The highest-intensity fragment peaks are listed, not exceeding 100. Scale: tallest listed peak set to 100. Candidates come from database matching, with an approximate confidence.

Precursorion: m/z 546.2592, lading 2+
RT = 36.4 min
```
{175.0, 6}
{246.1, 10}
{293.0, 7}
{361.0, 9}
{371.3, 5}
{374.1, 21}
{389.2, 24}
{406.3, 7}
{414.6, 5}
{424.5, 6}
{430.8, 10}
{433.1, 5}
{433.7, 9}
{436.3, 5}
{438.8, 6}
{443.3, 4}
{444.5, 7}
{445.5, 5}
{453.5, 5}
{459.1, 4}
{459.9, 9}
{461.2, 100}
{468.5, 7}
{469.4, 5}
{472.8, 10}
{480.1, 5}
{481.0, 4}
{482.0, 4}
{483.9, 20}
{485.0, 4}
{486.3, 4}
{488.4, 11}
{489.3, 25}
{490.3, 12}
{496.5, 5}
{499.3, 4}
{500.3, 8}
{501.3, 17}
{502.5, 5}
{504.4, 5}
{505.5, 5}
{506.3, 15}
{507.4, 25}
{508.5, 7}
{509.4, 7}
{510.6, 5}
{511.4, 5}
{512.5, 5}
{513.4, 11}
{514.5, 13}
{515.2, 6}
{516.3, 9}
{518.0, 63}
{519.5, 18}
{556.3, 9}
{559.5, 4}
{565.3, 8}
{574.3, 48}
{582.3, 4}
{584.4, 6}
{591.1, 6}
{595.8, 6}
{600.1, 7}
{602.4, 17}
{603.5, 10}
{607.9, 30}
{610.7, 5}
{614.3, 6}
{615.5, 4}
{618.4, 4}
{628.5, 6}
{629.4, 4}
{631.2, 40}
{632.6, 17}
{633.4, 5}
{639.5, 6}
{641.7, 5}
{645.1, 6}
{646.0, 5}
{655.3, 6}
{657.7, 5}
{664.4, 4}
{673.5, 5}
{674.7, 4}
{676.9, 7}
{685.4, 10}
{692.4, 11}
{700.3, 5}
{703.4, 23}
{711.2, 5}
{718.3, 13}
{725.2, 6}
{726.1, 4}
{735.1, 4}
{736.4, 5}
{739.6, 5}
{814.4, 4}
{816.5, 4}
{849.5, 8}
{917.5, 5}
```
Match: [-17.0265]-QNYELSQAR [99%]
Modified residues: cyclisation to pyroglutamate on the N-terminus | Elemental formula: C46H70N14O17 | Intensity explained: 37% | Backbone bonds with an ion: 7 of 8 | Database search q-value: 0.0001 | Observed mass: 1090.504 Da
Labelled peaks: y1 at 175.0; y2 at 246.1; a3 at 361.0; y3 at 374.1; b3 at 389.2; y7²⁺ at 433.7; y4 at 461.2; b4 at 518.0; y5-H2O at 556.3; y5 at 574.3; b5-NH3 at 614.3; b5 at 631.2; b6-H2O at 700.3; y6 at 703.4; b6 at 718.3

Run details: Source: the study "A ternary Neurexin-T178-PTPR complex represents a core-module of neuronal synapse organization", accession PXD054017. Species in the dataset: Mus musculus and Rattus norvegicus. Sample conditions: material: brain membrane fraction; genotype: NRX3 knockout; treatment: affinity purification with anti-NRX3; method: Orbitrap Elite, CID top10. Cleavage enzyme: trypsin. How were the ions fragmented? By CID. Low-resolution MS/MS; allow 0.5 m/z on fragment masses.